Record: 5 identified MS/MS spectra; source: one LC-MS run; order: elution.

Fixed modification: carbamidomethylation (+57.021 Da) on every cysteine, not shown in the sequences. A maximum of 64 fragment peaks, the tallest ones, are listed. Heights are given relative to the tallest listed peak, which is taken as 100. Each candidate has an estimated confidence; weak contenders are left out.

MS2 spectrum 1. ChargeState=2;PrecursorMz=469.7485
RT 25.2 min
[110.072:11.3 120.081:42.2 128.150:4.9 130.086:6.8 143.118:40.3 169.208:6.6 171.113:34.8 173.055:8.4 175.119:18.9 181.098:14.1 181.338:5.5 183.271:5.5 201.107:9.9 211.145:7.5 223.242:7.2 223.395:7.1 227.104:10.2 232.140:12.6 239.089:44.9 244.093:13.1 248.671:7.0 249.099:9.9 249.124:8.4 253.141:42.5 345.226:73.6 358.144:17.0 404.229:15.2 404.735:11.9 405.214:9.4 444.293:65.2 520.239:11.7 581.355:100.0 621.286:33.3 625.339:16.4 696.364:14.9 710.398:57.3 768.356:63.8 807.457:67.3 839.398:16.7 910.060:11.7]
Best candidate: MPEHVLGR (high, 99%)
Calculated monoisotopic mass: 937.4804 Da; Cleavages seen: 7 of 7; Species: Homo sapiens; Neutral mass: 937.482 Da
Peaks accounted for: [(175.12, "y1"), (232.14, "y2"), (345.23, "y3"), (444.29, "y4"), (581.36, "y5"), (710.40, "y6"), (807.46, "y7"), (404.23, "y7++"), (358.14, "b3"), (201.11, "a2"), (143.12, "int(LG-CO)"), (171.11, "int(LG)"), (227.10, "int(PE)"), (110.07, "imm(H)")]

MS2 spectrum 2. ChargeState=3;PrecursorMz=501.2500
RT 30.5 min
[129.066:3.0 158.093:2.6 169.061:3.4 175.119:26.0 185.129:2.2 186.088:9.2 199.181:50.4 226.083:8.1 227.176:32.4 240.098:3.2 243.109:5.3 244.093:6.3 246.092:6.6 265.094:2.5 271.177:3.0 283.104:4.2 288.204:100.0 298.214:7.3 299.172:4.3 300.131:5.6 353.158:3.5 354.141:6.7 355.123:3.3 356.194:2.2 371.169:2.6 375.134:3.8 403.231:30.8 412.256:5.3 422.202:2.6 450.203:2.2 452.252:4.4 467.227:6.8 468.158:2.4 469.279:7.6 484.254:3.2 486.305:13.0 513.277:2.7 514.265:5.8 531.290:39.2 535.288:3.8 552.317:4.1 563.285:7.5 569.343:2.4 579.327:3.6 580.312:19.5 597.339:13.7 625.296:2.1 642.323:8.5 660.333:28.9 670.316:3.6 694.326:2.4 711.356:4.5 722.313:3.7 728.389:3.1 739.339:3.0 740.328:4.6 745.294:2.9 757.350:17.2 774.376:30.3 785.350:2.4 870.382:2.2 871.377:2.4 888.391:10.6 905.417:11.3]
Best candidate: ILANGQMNEQDIR (fairly high, 90%)
Calculated monoisotopic mass: 1500.7355 Da; Cleavages seen: 11 of 12; Species: Homo sapiens; Neutral mass: 1500.728 Da
Peaks accounted for: [(175.12, "y1"), (288.20, "y2"), (403.23, "y3"), (531.29, "y4"), (660.33, "y5"), (774.38, "y6"), (905.42, "y7"), (227.18, "b2"), (298.21, "b3"), (412.26, "b4"), (469.28, "b5"), (597.34, "b6"), (158.09, "y1-NH3"), (271.18, "y2-NH3"), (513.28, "y4-H2O"), (514.27, "y4-NH3"), (642.32, "y5-H2O"), (757.35, "y6-NH3"), (888.39, "y7-NH3"), (452.25, "b5-NH3"), (579.33, "b6-H2O"), (580.31, "b6-NH3"), (711.36, "b7-NH3"), (199.18, "a2"), (569.34, "a6"), (185.13, "int(LA)"), (186.09, "int(AN)"), (226.08, "int(NE-H2O)"), (243.11, "int(ANG)"), (244.09, "int(NE)"), (246.09, "int(MN)"), (299.17, "int(LAN)"), (300.13, "int(NGQ)"), (356.19, "int(LANG)"), (371.17, "int(ANGQ)"), (375.13, "int(MNE)")]

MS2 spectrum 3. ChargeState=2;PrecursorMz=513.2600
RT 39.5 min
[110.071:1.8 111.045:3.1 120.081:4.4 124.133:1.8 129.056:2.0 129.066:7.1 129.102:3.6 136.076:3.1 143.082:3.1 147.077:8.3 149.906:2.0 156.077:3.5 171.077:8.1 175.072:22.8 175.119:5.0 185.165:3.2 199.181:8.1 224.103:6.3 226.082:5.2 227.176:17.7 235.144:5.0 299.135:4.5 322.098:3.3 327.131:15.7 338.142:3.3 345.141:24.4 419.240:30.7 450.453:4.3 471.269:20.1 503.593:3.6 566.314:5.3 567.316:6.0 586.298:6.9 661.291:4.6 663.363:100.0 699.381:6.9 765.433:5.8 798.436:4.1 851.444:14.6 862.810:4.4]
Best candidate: SSSTPFPFR (fairly high, 90%)
Calculated monoisotopic mass: 1024.4978 Da; Cleavages seen: 5 of 8; Species: Homo sapiens; Neutral mass: 1024.505 Da
Peaks accounted for: [(175.12, "y1"), (419.24, "y3"), (566.31, "y4"), (663.36, "y5"), (851.44, "y7"), (175.07, "b2"), (345.14, "b4-H2O"), (147.08, "a2"), (120.08, "imm(F)")]

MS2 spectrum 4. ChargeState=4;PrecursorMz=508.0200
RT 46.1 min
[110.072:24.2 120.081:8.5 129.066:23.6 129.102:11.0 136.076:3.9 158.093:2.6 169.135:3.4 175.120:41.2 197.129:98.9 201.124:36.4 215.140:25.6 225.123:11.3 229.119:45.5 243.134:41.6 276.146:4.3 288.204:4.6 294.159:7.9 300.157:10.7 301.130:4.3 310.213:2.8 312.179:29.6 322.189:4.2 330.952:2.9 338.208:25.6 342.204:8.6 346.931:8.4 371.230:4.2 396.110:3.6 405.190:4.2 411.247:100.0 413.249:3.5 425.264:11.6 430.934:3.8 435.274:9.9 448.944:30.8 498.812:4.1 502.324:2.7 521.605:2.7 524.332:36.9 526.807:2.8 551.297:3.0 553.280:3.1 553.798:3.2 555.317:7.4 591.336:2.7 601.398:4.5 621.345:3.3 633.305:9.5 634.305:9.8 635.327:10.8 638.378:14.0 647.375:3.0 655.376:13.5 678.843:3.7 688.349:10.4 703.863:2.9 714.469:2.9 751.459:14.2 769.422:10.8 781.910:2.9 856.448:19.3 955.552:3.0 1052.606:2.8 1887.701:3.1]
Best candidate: (pyro)-QILEGVHYLHSNMIVHR (fairly high, 90%)
Calculated monoisotopic mass: 2028.0363 Da; Cleavages seen: 13 of 16; Species: Homo sapiens; Neutral mass: 2028.051 Da
Peaks accounted for: [(175.12, "y1"), (312.18, "y2"), (411.25, "y3"), (524.33, "y4"), (655.38, "y5"), (769.42, "y6"), (856.45, "y7"), (553.80, "y9++"), (635.33, "y10++"), (703.86, "y11++"), (781.91, "y13++"), (521.61, "y13+++"), (225.12, "b2"), (338.21, "b3"), (158.09, "y1-NH3"), (678.84, "b12-H2O++"), (197.13, "a2"), (310.21, "a3"), (215.14, "int(LE-CO)"), (243.13, "int(LE)"), (294.16, "int(GVH)"), (300.16, "int(LEG)"), (301.13, "int(HY)"), (110.07, "imm(H)"), (136.08, "imm(Y)")]

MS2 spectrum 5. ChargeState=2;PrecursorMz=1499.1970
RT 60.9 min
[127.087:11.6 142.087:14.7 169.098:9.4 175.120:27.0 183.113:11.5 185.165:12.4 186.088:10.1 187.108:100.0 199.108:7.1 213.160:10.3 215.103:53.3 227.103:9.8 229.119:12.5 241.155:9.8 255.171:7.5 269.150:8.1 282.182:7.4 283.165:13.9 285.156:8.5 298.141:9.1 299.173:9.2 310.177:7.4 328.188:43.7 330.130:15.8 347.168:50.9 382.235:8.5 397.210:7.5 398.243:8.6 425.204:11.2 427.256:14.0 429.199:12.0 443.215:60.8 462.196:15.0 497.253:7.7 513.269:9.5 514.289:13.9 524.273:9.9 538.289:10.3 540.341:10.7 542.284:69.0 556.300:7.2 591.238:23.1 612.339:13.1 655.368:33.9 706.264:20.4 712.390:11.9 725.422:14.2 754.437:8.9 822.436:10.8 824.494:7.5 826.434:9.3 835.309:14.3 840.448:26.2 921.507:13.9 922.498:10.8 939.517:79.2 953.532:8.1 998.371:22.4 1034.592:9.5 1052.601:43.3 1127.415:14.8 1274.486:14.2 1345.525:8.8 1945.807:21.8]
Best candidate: DVLDVIGQVLPEATTTAFEYEDEDGDR (high, 99%)
Calculated monoisotopic mass: 2996.3775 Da; Cleavages seen: 19 of 26; Species: Homo sapiens; Neutral mass: 2996.379 Da
Peaks accounted for: [(175.12, "y1"), (347.17, "y3"), (462.20, "y4"), (591.24, "y5"), (706.26, "y6"), (835.31, "y7"), (998.37, "y8"), (1127.42, "y9"), (1274.49, "y10"), (1345.53, "y11"), (1945.81, "y17"), (215.10, "b2"), (328.19, "b3"), (443.22, "b4"), (542.28, "b5"), (655.37, "b6"), (712.39, "b7"), (840.45, "b8"), (939.52, "b9"), (1052.60, "b10"), (310.18, "b3-H2O"), (425.20, "b4-H2O"), (524.27, "b5-H2O"), (822.44, "b8-H2O"), (921.51, "b9-H2O"), (922.50, "b9-NH3"), (1034.59, "b10-H2O"), (187.11, "a2"), (514.29, "a5"), (185.17, "int(VL-CO)"), (186.09, "int(GQ)"), (199.11, "int(PE-CO)"), (213.16, "int(VL)"), (227.10, "int(PE)"), (229.12, "int(LD)"), (285.16, "int(GQV)"), (298.14, "int(PEA)"), (299.17, "int(IGQ)"), (398.24, "int(VIGQ)"), (427.26, "int(VLDV)")]

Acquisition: The sample material stems from Homo sapiens. Proteins were cut into peptides with trypsin. For these spectra the fragmentation method was HCD.